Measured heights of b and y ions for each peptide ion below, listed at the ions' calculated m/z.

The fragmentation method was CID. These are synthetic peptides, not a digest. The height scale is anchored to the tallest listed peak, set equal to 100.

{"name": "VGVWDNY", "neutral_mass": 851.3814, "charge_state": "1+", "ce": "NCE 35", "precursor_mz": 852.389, "msms": {"296.12": [5, "y2"], "411.15": [6, "y3"], "442.24": [19, "b4"], "557.27": [61, "b5"], "597.23": [31, "y4"], "671.31": [100, "b6"], "696.30": [9, "y5"], "753.32": [2, "y6"]}}

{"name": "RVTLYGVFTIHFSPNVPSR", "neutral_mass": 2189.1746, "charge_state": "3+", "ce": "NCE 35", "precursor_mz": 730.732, "msms": {"262.15": [2, "y2"], "286.66": [7, "y5 2+"], "317.19": [5, "b5 2+"], "335.19": [3, "y6 2+"], "345.70": [3, "b6 2+"], "357.22": [7, "b3"], "359.20": [15, "y3"], "378.70": [2, "y7 2+"], "395.23": [3, "b7 2+"], "452.24": [2, "y8 2+"], "458.27": [5, "y4"], "468.77": [12, "b8 2+"], "470.31": [6, "b4"], "519.29": [18, "b9 2+"], "520.77": [50, "y9 2+"], "572.32": [10, "y5"], "577.31": [5, "y10 2+"], "627.83": [8, "y11 2+"], "633.37": [6, "b5"], "644.36": [73, "b11 2+"], "669.37": [56, "y6"], "690.39": [10, "b6"], "701.37": [11, "y12 2+"], "717.90": [58, "b12 2+"], "750.90": [9, "y13 2+"], "756.40": [90, "y7"], "761.41": [35, "b13 2+"], "779.41": [4, "y14 2+"], "789.46": [23, "b7"], "809.94": [4, "b14 2+"], "860.94": [6, "y15 2+"], "866.96": [7, "b15 2+"], "903.47": [100, "y8"], "916.50": [35, "b16 2+"], "917.49": [16, "y16 2+"], "936.53": [16, "b8"], "965.02": [5, "b17 2+"], "968.01": [4, "y17 2+"], "1008.54": [18, "b18 2+"], "1017.54": [12, "y18 2+"], "1037.58": [18, "b9"], "1040.53": [46, "y9"], "1150.66": [53, "b10"], "1153.61": [5, "y10"], "1287.72": [4, "b11"]}}

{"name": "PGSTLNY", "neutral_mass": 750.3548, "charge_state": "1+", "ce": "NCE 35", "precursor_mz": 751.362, "msms": {"242.11": [7, "b3"], "296.12": [7, "y2"], "343.16": [14, "b4"], "409.21": [4, "y3"], "456.25": [54, "b5"], "510.26": [3, "y4"], "570.29": [100, "b6"], "597.29": [4, "y5"], "654.31": [3, "y6"]}}